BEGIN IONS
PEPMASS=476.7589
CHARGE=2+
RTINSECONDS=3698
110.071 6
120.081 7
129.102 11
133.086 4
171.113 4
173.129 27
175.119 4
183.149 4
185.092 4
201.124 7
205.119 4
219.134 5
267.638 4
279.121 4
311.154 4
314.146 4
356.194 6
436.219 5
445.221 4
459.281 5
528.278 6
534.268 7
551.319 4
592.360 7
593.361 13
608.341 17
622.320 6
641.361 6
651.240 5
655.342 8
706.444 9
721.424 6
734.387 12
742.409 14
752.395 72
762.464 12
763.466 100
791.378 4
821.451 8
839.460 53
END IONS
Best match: SLPAEVHSL
How sure: 80%
Lower-ranked matches: TVPAHVETV (10%)
Measured neutral mass: 951.503 Da
Explained peaks for the leading candidate:
752.395,y7
173.129,a2
734.387,b7
655.342,y6
534.268,int PAEVH
201.124,b2
356.194,y3
110.071,imm. H
219.134,y2

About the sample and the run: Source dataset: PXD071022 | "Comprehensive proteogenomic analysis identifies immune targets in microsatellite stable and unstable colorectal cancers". Sample species: Homo sapiens. Sample details: material: primary tumor tissue (colon); clinical group: colorectal adenocarcinoma; extract: HLA class I peptides (W6/32 immunoprecipitation). Enzyme field: none; sample not digested. MS/MS acquired on Orbitrap Ascend.